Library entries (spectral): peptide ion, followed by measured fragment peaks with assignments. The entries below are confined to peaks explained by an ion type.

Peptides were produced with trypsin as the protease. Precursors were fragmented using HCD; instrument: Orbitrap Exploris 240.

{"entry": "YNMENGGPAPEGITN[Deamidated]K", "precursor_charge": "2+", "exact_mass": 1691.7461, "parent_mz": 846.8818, "ms2": [[102.055, 0.04, "imm E"], [104.053, 0.10, "imm M"], [129.102, 0.10, "y1-H2O"], [130.086, 0.05, "y1-NH3"], [136.076, 0.57, "imm Y"], [143.118, 0.06, "internal-GI-CO"], [147.113, 0.12, "y1"], [169.097, 0.03, "internal-PA"], [171.113, 0.06, "internal-GI"], [172.072, 0.03, "internal-NG"], [218.096, 0.04, "internal-NM-CO"], [246.090, 0.08, "internal-NM"], [250.119, 0.08, "a2"], [261.089, 0.19, "b2-NH3"], [262.140, 0.11, "y2"], [278.114, 0.96, "b2"], [284.124, 0.04, "internal-PEG"], [300.156, 0.03, "internal-EGI"], [345.177, 0.03, "y3-H2O"], [363.188, 0.33, "y3"], [375.133, 0.12, "internal-NME"], [391.145, 0.02, "b3-H2O"], [392.127, 0.04, "b3-NH3"], [397.207, 0.05, "internal-PEGI"], [401.203, 0.02, "internal-EGIT"], [409.154, 0.15, "b3"], [476.271, 0.03, "y4"], [489.175, 0.04, "internal-NMEN"], [498.255, 0.03, "internal-PEGIT"], [510.201, 0.03, "a4"], [533.293, 0.23, "y5"], [538.196, 0.05, "b4"], [613.284, 0.10, "internal-PEGITN[Deamidated]"], [635.216, 0.05, "b5-NH3"], [652.239, 0.03, "b5"], [662.334, 0.05, "y6"], [692.235, 0.07, "b6-NH3"], [699.816, 0.04, "y14-NH3++"], [741.376, 0.08, "y7-H2O"], [749.257, 0.06, "b7-NH3"], [759.389, 1.00, "y7"], [838.374, 0.08, "precursor-NH3++"], [927.479, 0.52, "y9"], [934.364, 0.02, "b9"], [966.487, 0.02, "y10-H2O"], [984.500, 0.27, "y10"], [1041.521, 0.41, "y11"], [1138.538, 0.11, "y12-NH3"], [1155.564, 0.40, "y12"], [1266.587, 0.05, "y13-H2O"], [1284.609, 0.19, "y13"], [1398.626, 0.04, "y14-NH3"], [1415.648, 0.07, "y14"], [1416.646, 0.08, "y14 M+1"]]}
Confidence in the match: 0.99